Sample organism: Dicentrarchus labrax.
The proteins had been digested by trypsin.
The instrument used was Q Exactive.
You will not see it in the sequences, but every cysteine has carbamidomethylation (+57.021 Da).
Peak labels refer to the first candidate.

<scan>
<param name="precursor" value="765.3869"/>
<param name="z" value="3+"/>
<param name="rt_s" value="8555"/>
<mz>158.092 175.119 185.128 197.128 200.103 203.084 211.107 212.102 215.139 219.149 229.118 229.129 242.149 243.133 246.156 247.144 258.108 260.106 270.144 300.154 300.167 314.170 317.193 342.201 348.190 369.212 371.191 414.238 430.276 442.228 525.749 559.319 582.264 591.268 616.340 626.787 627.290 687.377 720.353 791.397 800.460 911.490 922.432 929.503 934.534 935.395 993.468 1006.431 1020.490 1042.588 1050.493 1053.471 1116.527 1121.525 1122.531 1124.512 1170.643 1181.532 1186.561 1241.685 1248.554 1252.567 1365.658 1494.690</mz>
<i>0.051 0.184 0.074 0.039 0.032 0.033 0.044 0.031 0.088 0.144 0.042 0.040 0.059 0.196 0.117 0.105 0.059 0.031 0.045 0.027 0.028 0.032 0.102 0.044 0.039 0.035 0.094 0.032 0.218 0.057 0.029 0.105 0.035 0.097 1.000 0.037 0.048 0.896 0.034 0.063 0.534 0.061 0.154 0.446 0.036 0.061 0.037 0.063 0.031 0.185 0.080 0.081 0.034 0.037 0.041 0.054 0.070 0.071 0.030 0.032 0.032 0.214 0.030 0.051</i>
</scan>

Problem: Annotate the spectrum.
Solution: y(6) = 616.340 | y(7) = 687.377 | y(8) = 800.460 | y(9) = 929.503 | y(4) = 430.276 | b(12) = 1252.567 | internal LE = 243.133 | y(10) = 1042.588 | y(1) = 175.119 | b(8) = 922.432 | a(2) = 219.149 | y(2) = 246.156 | y(5) = 559.319 | b(2) = 247.144 | y(3) = 317.193 | b(11)++ = 591.268 | internal GALE = 371.191 | internal LE-CO = 215.139 | b(9) = 1053.471 | internal AL = 185.128 | b(11) = 1181.532 | y(12) = 1170.643 | b(7) = 791.397 | y(9)-H2O = 911.490 | internal GAL = 242.149 | internal AGE = 258.108 | b(10) = 1124.512 | y(1)-NH3 = 158.092 | b(14) = 1494.690 | b(12)++ 13C = 627.290 | b(3) = 348.190 | b(12)++ = 626.787 | b(11)-H2O++ = 582.264 | b(6) = 720.353 | internal AM = 203.084 | internal AGA = 200.103 | y(13) = 1241.685 | internal ALE = 314.170 | internal MAG = 260.106 | b(13) = 1365.658 | y(3)-NH3 = 300.167 | internal GEI = 300.154

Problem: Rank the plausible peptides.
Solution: VFTDKEAMMAGALEIAGEIAAR
Probability correct: 0.99
Alternative assignments: nothing close

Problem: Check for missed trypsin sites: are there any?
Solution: 1, namely after K5.

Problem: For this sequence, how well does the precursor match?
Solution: Error -2.5 ppm vs. calculated m/z 765.3888.